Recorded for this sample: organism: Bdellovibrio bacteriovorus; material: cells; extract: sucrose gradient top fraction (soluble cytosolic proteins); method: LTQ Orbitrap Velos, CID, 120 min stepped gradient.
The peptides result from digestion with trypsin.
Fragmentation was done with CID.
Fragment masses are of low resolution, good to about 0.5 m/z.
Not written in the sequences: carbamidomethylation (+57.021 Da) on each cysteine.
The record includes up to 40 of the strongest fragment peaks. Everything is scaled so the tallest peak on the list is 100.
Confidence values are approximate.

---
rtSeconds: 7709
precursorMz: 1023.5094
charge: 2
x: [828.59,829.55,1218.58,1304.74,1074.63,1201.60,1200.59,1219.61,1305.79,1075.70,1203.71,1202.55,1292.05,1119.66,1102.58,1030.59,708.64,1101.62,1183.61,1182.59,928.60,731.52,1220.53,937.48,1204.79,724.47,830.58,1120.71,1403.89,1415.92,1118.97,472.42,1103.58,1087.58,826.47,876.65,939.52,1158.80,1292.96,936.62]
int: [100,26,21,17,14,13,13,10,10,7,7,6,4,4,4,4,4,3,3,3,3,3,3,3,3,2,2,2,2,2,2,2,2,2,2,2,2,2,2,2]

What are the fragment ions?
472.42 [y4]; 724.47 [b6-H2O]; 731.52 [y7]; 826.47 [b7-NH3]; 828.59 [y8]; 829.55 [y8 13C]; 1074.63 [y10]; 1075.70 [y10 13C]; 1101.62 [b9-H2O]; 1102.58 [b9-NH3]; 1103.58 [b9-NH3 13C]; 1119.66 [b9]; 1120.71 [b9 13C]; 1200.59 [b10-H2O]; 1201.60 [b10-NH3]; 1202.55 [b10-NH3 13C]; 1203.71 [y11]; 1204.79 [y11 13C]; 1218.58 [b10]; 1219.61 [b10 13C]; 1304.74 [y12]; 1305.79 [y12 13C]; 1403.89 [y13]

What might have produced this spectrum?
MYFNSVTEFVPGSDLALR - 99%

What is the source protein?
Penicillin-binding protein activator (B9G79_00370, A0A1Z3N3S5, Bdellovibrio bacteriovorus), residues 145 to 162.